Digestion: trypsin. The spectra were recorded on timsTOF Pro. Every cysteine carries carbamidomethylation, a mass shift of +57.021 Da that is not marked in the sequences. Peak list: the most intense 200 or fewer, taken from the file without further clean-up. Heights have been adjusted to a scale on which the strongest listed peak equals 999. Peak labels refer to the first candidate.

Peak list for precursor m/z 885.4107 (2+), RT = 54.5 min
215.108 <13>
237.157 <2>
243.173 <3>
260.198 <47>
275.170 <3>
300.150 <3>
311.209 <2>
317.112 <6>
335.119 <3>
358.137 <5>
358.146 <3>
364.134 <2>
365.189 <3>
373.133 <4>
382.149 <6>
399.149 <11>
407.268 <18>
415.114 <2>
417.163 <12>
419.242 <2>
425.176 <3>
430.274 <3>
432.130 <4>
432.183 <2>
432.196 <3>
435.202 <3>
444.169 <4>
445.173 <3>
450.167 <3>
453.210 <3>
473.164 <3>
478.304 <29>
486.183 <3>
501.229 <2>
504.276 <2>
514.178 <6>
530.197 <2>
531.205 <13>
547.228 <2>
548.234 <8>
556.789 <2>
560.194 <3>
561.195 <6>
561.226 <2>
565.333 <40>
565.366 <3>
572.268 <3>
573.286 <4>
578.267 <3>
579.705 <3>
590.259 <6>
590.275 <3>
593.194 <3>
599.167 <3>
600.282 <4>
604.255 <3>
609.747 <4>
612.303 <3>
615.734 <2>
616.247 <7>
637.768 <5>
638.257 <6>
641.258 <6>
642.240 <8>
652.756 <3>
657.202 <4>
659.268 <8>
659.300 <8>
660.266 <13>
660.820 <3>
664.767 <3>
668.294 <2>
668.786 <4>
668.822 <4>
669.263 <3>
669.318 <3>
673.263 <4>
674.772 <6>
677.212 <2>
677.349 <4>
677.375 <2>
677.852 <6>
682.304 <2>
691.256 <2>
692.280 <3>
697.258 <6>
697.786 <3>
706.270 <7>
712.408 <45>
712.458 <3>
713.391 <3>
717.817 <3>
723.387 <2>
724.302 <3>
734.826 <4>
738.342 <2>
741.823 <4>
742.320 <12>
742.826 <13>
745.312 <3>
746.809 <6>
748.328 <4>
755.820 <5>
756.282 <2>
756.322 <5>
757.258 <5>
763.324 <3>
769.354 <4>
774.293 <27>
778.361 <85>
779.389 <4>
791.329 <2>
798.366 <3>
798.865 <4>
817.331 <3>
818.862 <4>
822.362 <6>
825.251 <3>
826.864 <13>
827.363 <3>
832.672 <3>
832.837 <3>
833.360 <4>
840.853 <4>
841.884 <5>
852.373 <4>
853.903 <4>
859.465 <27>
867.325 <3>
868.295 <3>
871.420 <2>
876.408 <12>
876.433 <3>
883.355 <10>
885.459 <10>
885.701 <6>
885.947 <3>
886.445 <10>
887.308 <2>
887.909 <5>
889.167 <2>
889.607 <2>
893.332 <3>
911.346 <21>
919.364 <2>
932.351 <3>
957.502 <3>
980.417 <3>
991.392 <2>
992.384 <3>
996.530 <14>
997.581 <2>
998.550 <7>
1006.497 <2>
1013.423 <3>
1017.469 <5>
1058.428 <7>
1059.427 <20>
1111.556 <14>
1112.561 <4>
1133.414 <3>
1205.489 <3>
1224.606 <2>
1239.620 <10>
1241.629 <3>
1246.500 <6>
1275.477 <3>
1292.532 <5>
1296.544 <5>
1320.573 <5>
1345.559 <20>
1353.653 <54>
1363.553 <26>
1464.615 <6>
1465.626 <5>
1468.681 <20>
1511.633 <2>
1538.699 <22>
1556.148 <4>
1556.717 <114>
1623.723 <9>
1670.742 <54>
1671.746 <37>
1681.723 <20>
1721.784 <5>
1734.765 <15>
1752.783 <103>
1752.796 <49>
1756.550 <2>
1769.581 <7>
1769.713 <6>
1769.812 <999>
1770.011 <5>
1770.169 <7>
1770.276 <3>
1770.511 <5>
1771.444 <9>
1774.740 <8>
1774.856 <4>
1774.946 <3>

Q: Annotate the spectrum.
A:
260.20: y2
407.27: y3
478.30: y4
565.33: y5
712.41: y6
859.47: y7
996.53: y8
1111.56: y9
1239.62: y10
1353.65: y11
1468.68: y12
778.36: y13 2+
1670.74: y14
417.16: b4
531.21: b5
659.27: b6
774.29: b7
911.35: b8
1058.43: b9
1205.49: b10
1292.53: b11
1363.55: b12
755.82: b13 2+
1623.72: b14
243.17: y2-NH3
668.82: y11-NH3 2+
1538.70: y13-NH3
769.35: y13-H2O 2+
826.86: y14-H2O 2+
399.15: b4-H2O
514.18: b5-NH3
641.26: b6-H2O
642.24: b6-NH3
756.28: b7-H2O
757.26: b7-NH3
893.33: b8-H2O
1275.48: b11-NH3
637.77: b11-H2O 2+
638.26: b11-NH3 2+
1345.56: b12-H2O
673.26: b12-H2O 2+
746.81: b13-H2O 2+
883.36: a8
876.41: p-H2O 2+
1769.81: p
358.14: internal DNQ
453.21: internal FFSA
473.16: internal DNQD
547.23: internal DHFF
669.32: y11-NH3 2+ M+1
756.32: b13 2+ M+1
827.36: y14-H2O 2+ M+1
1112.56: y9 M+1
1671.75: y14 M+1

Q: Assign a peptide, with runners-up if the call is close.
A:
- VDSDNQDHFFSAFLK, secure